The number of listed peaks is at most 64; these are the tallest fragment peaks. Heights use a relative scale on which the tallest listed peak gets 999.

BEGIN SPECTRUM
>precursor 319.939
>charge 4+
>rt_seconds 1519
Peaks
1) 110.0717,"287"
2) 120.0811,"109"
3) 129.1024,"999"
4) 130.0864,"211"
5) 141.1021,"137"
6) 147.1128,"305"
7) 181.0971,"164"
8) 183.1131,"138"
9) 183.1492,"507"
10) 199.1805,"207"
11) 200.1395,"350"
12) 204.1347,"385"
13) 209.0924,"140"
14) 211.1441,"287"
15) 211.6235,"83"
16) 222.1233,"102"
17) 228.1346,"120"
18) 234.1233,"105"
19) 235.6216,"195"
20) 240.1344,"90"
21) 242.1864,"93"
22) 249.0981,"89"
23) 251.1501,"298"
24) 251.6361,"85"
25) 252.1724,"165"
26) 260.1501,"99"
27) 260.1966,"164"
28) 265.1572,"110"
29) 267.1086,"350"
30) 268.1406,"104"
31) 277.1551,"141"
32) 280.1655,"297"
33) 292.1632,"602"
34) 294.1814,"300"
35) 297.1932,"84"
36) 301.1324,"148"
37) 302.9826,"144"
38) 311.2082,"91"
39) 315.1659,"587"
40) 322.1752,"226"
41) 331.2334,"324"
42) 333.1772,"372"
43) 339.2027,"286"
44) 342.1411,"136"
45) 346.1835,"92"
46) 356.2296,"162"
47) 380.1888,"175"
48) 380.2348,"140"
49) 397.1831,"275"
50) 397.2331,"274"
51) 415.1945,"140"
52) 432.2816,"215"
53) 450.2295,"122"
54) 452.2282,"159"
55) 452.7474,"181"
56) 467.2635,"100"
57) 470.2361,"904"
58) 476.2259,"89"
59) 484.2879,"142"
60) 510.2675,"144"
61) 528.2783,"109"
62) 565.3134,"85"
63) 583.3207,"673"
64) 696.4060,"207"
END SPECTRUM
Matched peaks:
147.1128	y1 +K
204.1347	y2 +G
333.1772	y3 +E
470.2361	y4 +H
235.6216	y4++
583.3207	y5 +L
292.1632	y5++
696.4060	y6 +L
397.2331	y7++ +P
265.1572	y7+++
228.1346	b2 +NL
356.2296	b3 +K
484.2879	b4 +Q
129.1024	y1-H2O
130.0864	y1-NH3
315.1659	y3-H2O
452.2282	y4-H2O
565.3134	y5-H2O
452.7474	y8-NH3++
339.2027	b3-NH3
467.2635	b4-NH3
200.1395	a2
183.1492	internal-PL-CO
211.1441	internal-PL
242.1864	internal-LK
249.0981	internal-HE-H2O
251.1501	internal-LH
267.1086	internal-HE
110.0717	Imm-H
Top candidate: NLKQPLLHEGK
Probability correct: 99%
Alternative assignments: none in contention
Monoisotopic mass: 1275.7299 Da
Explained intensity: 64%
Precursor neutral mass: 1275.727 Da
Order not shown by the fragments: N1-L2

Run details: Species of origin: Homo sapiens. The protease here was trypsin. Note that fragmentation was by HCD.